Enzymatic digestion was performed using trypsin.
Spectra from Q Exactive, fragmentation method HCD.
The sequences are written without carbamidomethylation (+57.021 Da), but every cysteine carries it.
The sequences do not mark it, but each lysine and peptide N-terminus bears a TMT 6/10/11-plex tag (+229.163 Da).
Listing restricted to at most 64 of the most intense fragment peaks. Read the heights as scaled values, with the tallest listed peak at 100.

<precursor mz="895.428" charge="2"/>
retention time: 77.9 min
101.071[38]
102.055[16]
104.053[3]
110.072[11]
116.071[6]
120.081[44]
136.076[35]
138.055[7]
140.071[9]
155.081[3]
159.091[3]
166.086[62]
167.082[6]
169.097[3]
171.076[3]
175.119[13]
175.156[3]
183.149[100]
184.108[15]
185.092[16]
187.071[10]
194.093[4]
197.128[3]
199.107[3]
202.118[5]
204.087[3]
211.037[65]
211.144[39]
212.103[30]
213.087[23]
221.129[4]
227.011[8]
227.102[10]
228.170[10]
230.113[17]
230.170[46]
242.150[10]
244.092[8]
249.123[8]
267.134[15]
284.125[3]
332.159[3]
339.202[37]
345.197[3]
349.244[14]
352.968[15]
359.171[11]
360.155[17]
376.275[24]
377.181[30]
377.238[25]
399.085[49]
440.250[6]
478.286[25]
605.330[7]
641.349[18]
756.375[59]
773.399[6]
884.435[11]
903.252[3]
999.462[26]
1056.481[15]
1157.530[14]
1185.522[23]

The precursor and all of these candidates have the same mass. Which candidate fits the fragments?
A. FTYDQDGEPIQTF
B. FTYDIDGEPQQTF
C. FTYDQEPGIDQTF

A, namely FTYDQDGEPIQTF.

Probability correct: 99%
Peak identities: 166.086 (y1); 267.134 (y2); 605.330 (y5); 377.238 (b1); 478.286 (b2); 641.349 (b3); 756.375 (b4); 884.435 (b5); 999.462 (b6); 1056.481 (b7); 1185.522 (b8); 249.123 (y2-H2O); 377.181 (y3-H2O); 349.244 (a1); 1157.530 (a8); 284.125 (int(GEP)); 339.202 (int(PIQ)); 440.250 (int(PIQT)); 101.071 (immonium Q); 102.055 (immonium E); 120.081 (immonium F); 136.076 (immonium Y); 230.170 (intact tag)